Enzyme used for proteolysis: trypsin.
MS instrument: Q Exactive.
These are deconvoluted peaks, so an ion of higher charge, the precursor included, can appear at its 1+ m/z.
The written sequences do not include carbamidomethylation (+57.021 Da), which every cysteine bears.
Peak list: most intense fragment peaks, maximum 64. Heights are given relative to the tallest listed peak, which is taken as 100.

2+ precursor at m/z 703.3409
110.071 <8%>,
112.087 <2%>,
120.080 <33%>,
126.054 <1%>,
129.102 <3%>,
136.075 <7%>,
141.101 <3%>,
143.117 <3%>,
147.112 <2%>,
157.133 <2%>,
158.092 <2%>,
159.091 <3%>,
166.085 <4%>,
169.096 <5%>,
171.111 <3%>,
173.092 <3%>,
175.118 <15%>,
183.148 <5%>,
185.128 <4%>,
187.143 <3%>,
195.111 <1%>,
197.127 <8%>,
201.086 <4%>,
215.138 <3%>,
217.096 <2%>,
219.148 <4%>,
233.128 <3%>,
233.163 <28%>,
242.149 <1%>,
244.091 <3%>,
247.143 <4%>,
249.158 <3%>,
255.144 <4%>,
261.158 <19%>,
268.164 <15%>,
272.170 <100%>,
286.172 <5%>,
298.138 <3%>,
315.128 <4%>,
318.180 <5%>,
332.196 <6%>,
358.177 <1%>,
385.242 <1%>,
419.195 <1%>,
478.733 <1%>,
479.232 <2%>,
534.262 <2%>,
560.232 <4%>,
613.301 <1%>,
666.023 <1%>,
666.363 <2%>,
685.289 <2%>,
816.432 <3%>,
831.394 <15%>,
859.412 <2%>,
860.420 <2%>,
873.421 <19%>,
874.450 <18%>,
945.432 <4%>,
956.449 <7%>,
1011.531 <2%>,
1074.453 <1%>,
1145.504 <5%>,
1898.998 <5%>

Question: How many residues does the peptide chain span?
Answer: Length: 12 residues.

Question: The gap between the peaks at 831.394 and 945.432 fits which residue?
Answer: Gap of 114.038 observed, consistent with residue mass 114.043 for asparagine (N).

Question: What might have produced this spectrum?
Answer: FLAENPAEFDPR, 0.99

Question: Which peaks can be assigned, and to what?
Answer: 175.118 [y1], 272.170 [y2], 534.262 [y4], 831.394 [y7], 945.432 [y8], 1145.504 [y10], 261.158 [b2], 332.196 [b3], 158.092 [y1-NH3], 255.144 [y2-NH3], 233.163 [a2], 141.101 [internal PA-CO], 157.133 [internal LA-CO], 169.096 [internal PA], 173.092 [internal AE-CO], 185.128 [internal LA], 201.086 [internal AE], 244.091 [internal EN], 298.138 [internal PAE], 315.128 [internal AEN], 560.232 [internal PAEFD], 112.087 [imm(R-NH3)], 120.080 [imm(F)]

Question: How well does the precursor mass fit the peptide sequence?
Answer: Referenced to the computed m/z of 703.3410, the error is -0.1 ppm.